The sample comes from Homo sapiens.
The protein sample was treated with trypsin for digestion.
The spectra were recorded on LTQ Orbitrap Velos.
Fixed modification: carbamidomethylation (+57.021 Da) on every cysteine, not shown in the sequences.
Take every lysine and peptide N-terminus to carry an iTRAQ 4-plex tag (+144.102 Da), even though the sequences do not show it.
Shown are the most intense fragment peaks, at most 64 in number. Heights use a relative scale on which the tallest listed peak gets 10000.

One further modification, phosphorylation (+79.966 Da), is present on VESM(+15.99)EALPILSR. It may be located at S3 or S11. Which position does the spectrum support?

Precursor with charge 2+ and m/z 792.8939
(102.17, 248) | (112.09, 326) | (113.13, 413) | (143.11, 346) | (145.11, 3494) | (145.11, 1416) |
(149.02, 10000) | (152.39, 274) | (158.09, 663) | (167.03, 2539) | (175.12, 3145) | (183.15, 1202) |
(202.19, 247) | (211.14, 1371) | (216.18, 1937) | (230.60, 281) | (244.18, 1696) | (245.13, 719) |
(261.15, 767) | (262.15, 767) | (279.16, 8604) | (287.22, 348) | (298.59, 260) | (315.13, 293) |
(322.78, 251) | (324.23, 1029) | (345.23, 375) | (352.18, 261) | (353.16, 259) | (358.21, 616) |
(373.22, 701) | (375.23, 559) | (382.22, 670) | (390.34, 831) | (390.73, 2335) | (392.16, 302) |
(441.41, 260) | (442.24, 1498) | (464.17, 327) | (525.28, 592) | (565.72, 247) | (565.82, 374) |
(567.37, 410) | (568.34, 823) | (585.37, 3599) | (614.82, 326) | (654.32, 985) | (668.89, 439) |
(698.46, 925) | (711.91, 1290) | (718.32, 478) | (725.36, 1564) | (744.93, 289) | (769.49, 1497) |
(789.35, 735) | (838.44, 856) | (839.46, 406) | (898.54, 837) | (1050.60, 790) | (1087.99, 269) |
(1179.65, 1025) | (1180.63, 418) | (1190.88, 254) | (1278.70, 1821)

What is seen for y_5 at 585.37, y_6 at 698.46 and y_7 at 769.49 fits S3 and does not fit S11. S3 is the modified position, so the peptide reads VES(+79.97)M(+15.99)EALPILSR.

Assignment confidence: very high
Fragment annotation: 175.12 [y_1] | 262.15 [y_2] | 375.23 [y_3] | 585.37 [y_5] | 698.46 [y_6] | 769.49 [y_7] | 898.54 [y_8] | 244.18 [b_1] | 373.22 [b_2] | 158.09 [y_1-NH3] | 245.13 [y_2-NH3] | 358.21 [y_3-NH3] | 568.34 [y_5-NH3] | 442.24 [b_3-H3PO4] | 718.32 [b_5-H3PO4] | 789.35 [b_6-H3PO4] | 216.18 [a_1] | 345.23 [a_2] | 324.23 [int. LPI] | 112.09 [imm R-NH3] | 145.11 [whole tag]